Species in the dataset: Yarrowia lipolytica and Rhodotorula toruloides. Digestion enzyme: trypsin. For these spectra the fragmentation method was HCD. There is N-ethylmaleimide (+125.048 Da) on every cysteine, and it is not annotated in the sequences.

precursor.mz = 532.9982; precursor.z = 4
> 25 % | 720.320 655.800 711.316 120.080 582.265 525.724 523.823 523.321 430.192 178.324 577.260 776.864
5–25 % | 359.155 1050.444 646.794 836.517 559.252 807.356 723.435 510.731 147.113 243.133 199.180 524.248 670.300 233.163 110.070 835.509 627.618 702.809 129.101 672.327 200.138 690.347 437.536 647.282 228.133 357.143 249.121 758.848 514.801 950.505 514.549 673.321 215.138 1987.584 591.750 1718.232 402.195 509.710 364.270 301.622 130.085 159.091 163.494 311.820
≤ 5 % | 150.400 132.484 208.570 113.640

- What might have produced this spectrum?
    TEQAFLEFLNEHCGTHK, 0.99

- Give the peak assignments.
  y1 +K 147.113
y5 670.300
y6 +H 807.356
y8 +NE 1050.444
y8 2+ 525.724
y9 2+ +L 582.265
y10 2+ +F 655.800
y10 3+ 437.536
y11 2+ +E 720.320
y12 2+ +L 776.864
b3 +TEQ 359.155
b4 +A 430.192
b5 +F 577.260
b6 +L 690.347
y1-H2O 129.101
y1-NH3 130.085
y10-H2O 2+ 646.794
y10-NH3 2+ 647.282
y11-H2O 2+ 711.316
b5-H2O 559.252
b6-NH3 673.321
a4 402.195
internal-LN-CO 200.138
internal-LE-CO 215.138
internal-LN 228.133
internal-LE 243.133
immonium H 110.070
immonium F 120.080

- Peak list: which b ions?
  b3, b4, b5 and b6.